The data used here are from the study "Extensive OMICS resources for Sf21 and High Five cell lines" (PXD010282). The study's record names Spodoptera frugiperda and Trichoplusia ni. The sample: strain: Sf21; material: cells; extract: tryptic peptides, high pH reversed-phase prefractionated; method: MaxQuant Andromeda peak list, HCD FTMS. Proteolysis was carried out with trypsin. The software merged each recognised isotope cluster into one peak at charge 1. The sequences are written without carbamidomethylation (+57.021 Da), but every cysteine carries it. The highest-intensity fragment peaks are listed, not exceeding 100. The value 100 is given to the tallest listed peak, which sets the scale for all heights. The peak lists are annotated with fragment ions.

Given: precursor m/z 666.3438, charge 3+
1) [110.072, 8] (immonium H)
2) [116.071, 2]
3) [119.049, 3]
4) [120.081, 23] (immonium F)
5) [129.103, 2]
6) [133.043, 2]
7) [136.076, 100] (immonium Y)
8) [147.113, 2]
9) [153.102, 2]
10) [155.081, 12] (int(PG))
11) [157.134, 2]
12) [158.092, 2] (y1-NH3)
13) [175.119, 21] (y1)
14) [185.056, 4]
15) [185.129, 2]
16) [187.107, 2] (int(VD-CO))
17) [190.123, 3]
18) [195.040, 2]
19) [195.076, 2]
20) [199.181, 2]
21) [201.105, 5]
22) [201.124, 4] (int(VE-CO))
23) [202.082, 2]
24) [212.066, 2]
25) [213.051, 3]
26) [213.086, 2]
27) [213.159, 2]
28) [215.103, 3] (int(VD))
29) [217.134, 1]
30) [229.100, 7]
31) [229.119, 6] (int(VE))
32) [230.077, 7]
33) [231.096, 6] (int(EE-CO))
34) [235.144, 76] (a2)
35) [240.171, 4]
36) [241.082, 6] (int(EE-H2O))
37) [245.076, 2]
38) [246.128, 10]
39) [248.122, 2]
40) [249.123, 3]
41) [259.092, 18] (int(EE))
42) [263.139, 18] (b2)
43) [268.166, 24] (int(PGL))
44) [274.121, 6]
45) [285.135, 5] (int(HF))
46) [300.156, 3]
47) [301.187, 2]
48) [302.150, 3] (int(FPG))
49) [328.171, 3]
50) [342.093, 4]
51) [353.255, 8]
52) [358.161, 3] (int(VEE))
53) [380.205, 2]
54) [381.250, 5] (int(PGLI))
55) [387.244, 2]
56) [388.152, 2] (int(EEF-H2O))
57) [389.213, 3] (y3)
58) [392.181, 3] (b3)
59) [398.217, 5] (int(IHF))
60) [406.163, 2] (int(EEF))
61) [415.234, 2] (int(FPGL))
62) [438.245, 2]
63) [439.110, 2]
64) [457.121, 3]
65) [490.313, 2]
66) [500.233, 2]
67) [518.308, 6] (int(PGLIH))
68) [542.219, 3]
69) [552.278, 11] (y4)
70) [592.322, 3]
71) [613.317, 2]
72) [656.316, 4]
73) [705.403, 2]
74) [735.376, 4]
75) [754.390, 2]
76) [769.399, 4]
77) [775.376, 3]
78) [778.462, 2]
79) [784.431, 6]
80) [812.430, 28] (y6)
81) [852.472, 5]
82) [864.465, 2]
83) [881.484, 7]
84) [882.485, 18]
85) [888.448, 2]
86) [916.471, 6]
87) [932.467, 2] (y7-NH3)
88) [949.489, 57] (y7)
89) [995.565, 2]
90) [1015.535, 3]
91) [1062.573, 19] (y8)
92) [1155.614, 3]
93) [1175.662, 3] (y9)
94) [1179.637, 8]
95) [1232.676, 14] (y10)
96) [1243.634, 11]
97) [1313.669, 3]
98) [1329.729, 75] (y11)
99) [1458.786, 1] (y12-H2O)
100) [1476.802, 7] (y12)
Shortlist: {"YVEEFPGLIHFIYVDR": 0.99}
Mods: none; Chemical formula: C97H137N21O25; Bond coverage: 12 of 15; Residues whose order the peaks leave open: Y1-V2, F11-I12, V14-D15